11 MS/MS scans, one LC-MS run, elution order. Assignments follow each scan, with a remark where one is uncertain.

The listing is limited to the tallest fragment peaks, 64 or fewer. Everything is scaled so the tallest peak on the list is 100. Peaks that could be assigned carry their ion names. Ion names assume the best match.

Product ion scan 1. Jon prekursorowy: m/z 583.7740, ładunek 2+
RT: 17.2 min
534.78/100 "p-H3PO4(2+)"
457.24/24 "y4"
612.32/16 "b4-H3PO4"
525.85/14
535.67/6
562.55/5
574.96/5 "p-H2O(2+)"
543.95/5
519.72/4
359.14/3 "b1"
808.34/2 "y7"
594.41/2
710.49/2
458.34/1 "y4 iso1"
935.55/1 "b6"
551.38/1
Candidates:
1. [TMT6plex]-EPSS[Phospho]PQGR 65%
2. [TMT6plex]-EPS[Phospho]SPQGR 35%
Same sequence; the site is what is uncertain.
Protein: MAP kinase-activating death domain protein (Madd, Q80U28)
Measured neutral mass: 1165.533 Da

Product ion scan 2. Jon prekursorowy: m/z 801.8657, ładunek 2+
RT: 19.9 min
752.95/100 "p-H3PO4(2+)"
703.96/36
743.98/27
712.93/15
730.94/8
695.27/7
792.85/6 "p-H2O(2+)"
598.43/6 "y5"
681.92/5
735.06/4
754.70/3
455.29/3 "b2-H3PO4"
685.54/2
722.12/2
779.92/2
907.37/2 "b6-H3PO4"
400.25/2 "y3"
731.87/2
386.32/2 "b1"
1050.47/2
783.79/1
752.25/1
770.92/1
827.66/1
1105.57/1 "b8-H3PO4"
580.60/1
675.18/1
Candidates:
1. [TMT6plex]-RS[Phospho]PTSS[Phospho]PTPQR 50%
2. [TMT6plex]-RS[Phospho]PTS[Phospho]SPTPQR 25%
3. [TMT6plex]-RS[Phospho]PTSSPT[Phospho]PQR 10%
4. [TMT6plex]-RS[Phospho]PT[Phospho]SSPTPQR 10%
Same sequence; the site is what is uncertain.
Protein: Dynamin-1 (Dnm1, P39053)
Measured neutral mass: 1601.717 Da

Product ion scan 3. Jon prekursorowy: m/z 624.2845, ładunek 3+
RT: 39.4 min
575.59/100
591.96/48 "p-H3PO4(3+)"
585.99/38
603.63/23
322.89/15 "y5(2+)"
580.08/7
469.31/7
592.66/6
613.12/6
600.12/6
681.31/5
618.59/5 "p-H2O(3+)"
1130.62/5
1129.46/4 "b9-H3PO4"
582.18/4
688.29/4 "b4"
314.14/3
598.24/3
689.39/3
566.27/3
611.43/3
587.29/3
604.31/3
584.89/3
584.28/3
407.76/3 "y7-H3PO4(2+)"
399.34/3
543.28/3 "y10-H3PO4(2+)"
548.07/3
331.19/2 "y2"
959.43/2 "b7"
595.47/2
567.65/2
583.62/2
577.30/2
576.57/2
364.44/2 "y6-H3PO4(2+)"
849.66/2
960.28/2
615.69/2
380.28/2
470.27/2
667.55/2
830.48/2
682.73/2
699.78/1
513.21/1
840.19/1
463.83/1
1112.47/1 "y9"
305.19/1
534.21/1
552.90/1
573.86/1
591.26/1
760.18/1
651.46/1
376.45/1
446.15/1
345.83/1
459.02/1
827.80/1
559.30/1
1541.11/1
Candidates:
1. [TMT6plex]-DEVDAAEST[Phospho]PTDRR 75%
2. [TMT6plex]-DEVDAAES[Phospho]TPTDRR 20%
3. [TMT6plex]-DEVDAAESTPT[Phospho]DRR 5%
Same sequence; the site is what is uncertain.
Protein: Band 4.1-like protein 3 (Epb41l3, Q9WV92)
Measured neutral mass: 1869.832 Da

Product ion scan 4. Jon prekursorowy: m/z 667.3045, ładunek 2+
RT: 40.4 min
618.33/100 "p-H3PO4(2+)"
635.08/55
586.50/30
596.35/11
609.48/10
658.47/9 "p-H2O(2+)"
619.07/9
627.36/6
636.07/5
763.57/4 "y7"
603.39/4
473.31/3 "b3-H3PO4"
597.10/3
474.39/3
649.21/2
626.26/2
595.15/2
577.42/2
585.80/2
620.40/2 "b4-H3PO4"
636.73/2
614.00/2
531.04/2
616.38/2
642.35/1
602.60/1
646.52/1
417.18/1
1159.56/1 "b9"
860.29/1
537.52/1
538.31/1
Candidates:
1. [TMT6plex]-S[Phospho]SSM[Oxidation]AAGLER 35%
2. [TMT6plex]-SSS[Phospho]M[Oxidation]AAGLER 35%
3. [TMT6plex]-SS[Phospho]SM[Oxidation]AAGLER 25%
Same sequence; the site is what is uncertain.
Protein: BAR/IMD domain-containing adapter protein 2 (Baiap2, Q8BKX1)
Measured neutral mass: 1332.594 Da

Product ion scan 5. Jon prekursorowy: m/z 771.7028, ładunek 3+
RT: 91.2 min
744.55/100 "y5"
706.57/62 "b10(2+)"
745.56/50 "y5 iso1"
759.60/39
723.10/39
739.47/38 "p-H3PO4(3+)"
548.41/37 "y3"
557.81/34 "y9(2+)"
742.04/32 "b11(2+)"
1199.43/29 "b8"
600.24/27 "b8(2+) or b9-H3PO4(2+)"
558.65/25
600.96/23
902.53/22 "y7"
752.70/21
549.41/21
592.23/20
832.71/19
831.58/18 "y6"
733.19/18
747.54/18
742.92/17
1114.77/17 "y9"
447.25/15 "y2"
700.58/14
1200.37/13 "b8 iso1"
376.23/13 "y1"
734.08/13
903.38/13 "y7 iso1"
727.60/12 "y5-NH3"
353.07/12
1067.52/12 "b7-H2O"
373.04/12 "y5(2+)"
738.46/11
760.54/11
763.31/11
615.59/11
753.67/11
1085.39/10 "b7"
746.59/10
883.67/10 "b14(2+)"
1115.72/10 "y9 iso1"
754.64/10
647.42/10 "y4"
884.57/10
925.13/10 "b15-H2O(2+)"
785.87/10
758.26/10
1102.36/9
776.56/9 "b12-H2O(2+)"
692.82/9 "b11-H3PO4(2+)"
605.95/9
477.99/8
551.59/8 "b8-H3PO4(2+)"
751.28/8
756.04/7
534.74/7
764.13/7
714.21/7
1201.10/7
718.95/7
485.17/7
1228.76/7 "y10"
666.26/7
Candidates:
1. [TMT6plex]-SHS[Phospho]S[Phospho]PSLNPDASPVTAK[TMT6plex] 50%
2. [TMT6plex]-SHSS[Phospho]PS[Phospho]LNPDASPVTAK[TMT6plex] 20%
3. [TMT6plex]-S[Phospho]HSS[Phospho]PSLNPDASPVTAK[TMT6plex] 15%
4. [TMT6plex]-SHS[Phospho]SPS[Phospho]LNPDASPVTAK[TMT6plex] 5%
Same sequence; the site is what is uncertain.
Protein: PH and SEC7 domain-containing protein 3 (Psd3, Q2PFD7)
Measured neutral mass: 2312.087 Da

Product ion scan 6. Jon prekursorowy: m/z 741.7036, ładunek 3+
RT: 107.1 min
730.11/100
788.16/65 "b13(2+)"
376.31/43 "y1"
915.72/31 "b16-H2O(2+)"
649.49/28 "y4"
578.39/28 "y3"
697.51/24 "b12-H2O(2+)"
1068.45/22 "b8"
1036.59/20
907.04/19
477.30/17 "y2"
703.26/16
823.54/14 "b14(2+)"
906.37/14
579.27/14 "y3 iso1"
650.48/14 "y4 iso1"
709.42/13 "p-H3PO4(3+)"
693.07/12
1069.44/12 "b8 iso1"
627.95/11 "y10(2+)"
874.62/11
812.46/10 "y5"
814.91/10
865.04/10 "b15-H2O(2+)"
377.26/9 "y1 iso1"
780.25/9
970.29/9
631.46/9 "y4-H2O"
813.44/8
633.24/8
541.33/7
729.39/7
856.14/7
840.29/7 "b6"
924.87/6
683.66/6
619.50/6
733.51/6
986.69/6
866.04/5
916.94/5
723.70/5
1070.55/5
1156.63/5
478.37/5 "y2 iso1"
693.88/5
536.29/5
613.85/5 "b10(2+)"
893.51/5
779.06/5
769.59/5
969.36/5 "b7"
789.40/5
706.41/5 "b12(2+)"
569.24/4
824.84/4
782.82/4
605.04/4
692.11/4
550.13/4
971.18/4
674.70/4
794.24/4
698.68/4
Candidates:
1. [TMT6plex]-DSVS[Phospho]AAEVGTGQYATTK[TMT6plex] 55%
2. [TMT6plex]-DS[Phospho]VSAAEVGTGQYATTK[TMT6plex] 45%
Same sequence; the site is what is uncertain.
Measured neutral mass: 2222.089 Da

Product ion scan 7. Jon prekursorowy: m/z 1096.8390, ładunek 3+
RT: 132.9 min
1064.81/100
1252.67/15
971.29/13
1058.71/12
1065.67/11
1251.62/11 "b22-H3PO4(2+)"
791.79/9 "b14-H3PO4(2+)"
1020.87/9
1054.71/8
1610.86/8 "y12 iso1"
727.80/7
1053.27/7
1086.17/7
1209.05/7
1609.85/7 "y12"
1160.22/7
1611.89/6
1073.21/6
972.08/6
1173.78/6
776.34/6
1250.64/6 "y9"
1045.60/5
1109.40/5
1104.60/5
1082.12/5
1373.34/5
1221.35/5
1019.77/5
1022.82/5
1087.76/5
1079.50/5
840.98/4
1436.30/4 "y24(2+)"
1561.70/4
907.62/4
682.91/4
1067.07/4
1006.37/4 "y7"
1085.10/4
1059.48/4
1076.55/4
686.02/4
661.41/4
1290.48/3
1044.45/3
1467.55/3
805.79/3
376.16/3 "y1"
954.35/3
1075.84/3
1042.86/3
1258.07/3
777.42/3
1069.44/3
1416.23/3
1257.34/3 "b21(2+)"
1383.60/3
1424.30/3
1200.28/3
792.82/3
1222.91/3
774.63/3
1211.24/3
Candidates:
1. [TMT6plex]-MGQAGS[Phospho]TISNSHAQPFDFPDDSQNAK[TMT6plex] 35%
2. [TMT6plex]-MGQAGST[Phospho]ISNSHAQPFDFPDDSQNAK[TMT6plex] 20%
3. [TMT6plex]-MGQAGSTISNS[Phospho]HAQPFDFPDDSQNAK[TMT6plex] 20%
4. [TMT6plex]-MGQAGSTIS[Phospho]NSHAQPFDFPDDSQNAK[TMT6plex] 15%
Same sequence; the site is what is uncertain.
Protein: Gap junction alpha-1 protein (Gja1, P23242)
Measured neutral mass: 3287.495 Da

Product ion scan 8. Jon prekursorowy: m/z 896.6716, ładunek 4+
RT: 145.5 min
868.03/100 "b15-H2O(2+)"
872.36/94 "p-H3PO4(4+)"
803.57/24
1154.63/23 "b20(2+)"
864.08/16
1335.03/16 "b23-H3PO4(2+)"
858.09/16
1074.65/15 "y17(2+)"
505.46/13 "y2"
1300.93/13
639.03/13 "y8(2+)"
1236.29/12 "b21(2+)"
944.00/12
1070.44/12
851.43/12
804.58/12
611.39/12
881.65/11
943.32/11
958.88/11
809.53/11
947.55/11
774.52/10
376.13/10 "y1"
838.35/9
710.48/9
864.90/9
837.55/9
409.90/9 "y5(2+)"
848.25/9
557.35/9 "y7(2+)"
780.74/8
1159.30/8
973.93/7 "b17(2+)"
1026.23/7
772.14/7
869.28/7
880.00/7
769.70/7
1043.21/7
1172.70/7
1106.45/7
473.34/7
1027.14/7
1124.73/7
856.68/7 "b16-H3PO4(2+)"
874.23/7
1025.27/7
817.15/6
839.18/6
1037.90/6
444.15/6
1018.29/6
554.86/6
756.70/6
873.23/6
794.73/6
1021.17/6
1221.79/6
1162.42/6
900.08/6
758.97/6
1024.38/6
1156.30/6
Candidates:
1. [TMT6plex]-TLEVVS[Phospho]PSQSVTGSAGHTPYYQS[Phospho]PTDEK[TMT6plex] 25%
2. [TMT6plex]-TLEVVSPS[Phospho]QSVTGSAGHTPYYQS[Phospho]PTDEK[TMT6plex] 15%
3. [TMT6plex]-T[Phospho]LEVVSPSQSVTGSAGHTPYYQS[Phospho]PTDEK[TMT6plex] 15%
4. [TMT6plex]-TLEVVSPSQS[Phospho]VTGSAGHTPYYQS[Phospho]PTDEK[TMT6plex] 10%
5. something unlisted 35%
Same sequence; the site is what is uncertain.
Measured neutral mass: 3582.657 Da

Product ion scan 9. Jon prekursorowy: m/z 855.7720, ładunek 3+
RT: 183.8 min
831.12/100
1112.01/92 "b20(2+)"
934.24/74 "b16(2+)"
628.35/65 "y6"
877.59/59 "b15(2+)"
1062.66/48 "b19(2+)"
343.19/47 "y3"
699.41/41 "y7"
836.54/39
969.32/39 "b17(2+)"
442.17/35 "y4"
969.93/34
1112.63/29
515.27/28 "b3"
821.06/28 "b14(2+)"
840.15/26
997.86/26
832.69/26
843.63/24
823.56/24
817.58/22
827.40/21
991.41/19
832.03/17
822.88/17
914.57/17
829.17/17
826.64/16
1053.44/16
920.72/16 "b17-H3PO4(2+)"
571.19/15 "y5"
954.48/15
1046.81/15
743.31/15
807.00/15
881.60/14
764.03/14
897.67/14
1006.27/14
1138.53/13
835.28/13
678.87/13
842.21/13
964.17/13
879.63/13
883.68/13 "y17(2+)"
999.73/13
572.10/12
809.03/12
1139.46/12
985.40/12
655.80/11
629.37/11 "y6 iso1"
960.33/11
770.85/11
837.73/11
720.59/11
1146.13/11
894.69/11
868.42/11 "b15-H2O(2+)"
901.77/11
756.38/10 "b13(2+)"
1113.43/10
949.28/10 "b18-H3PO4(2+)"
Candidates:
1. [TMT6plex]-TALPTSGSST[Phospho]GELELLAGEVPAR 35%
2. [TMT6plex]-TALPTS[Phospho]GSSTGELELLAGEVPAR 20%
3. [TMT6plex]-TALPT[Phospho]SGSSTGELELLAGEVPAR 15%
4. [TMT6plex]-TALPTSGS[Phospho]STGELELLAGEVPAR 10%
5. something unlisted 20%
Same sequence; the site is what is uncertain.
Measured neutral mass: 2564.294 Da

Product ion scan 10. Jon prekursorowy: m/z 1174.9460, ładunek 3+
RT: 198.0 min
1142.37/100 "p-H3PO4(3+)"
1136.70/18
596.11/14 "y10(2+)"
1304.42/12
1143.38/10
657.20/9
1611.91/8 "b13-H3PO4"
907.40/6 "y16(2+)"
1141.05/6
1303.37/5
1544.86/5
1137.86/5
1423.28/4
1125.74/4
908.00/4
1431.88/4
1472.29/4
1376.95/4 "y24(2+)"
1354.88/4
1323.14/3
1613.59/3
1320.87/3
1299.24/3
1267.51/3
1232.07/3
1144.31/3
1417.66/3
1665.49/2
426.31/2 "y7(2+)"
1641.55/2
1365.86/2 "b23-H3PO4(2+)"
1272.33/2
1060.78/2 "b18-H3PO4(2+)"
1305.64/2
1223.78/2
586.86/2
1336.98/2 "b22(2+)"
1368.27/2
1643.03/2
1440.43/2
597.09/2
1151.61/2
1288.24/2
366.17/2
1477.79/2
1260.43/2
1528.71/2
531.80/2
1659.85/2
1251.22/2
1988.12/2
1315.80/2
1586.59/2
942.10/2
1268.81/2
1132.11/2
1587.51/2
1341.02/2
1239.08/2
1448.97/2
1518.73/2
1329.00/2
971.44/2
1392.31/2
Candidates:
1. [TMT6plex]-IGELEVGQMENIS[Phospho]PGQIIDEPIRPVNIPR 90%
Modified residues: a TMT 6/10/11-plex tag on the N-terminus and phosphorylation on S13
Elemental formula: C148[13C]4H254N40[15N]O50PS
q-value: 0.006
Protein: Unconventional myosin-Va (Myo5a, Q99104)
Measured neutral mass: 3521.816 Da

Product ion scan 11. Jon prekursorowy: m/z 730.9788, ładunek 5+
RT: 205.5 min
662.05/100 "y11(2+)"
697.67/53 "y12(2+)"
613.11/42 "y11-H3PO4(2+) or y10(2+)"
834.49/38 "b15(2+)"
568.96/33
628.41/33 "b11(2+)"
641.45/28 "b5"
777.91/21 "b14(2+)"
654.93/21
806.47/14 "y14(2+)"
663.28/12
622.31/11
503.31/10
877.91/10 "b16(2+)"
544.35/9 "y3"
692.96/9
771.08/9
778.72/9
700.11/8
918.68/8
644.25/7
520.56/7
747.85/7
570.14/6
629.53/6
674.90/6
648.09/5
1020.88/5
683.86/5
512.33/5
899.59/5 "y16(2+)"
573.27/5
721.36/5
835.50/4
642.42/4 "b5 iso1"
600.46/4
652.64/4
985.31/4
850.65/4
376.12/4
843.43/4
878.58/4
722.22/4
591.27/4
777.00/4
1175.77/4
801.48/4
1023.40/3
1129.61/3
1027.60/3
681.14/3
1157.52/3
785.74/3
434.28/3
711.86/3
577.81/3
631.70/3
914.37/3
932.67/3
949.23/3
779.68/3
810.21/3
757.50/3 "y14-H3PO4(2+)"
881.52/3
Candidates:
1. [TMT6plex]-GASPVPESSLTADLLSVDAFAAPSPASTAS[Phospho]PAK[TMT6plex] 60%
2. [TMT6plex]-GASPVPESSLTADLLSVDAFAAPS[Phospho]PASTASPAK[TMT6plex] 10%
3. [TMT6plex]-GASPVPESSLTADLLSVDAFAAPSPAS[Phospho]TASPAK[TMT6plex] 10%
4. [TMT6plex]-GASPVPESSLTADLLSVDAFAAPSPAST[Phospho]ASPAK[TMT6plex] 5%
Same sequence; the site is what is uncertain.
Protein: Clathrin coat assembly protein AP180 (Snap91, Q61548)
Measured neutral mass: 3649.858 Da

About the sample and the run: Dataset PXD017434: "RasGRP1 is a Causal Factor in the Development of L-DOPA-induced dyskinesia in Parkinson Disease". Source species: Mus musculus. Experimental condition: material: striatum; treatment: L-DOPA; extract: phosphopeptide enrichment (Fe-NTA). Cleaved with trypsin. MS instrument: Orbitrap Fusion | fragmentation: CID. MS2 resolution: low (0.5 m/z tolerance).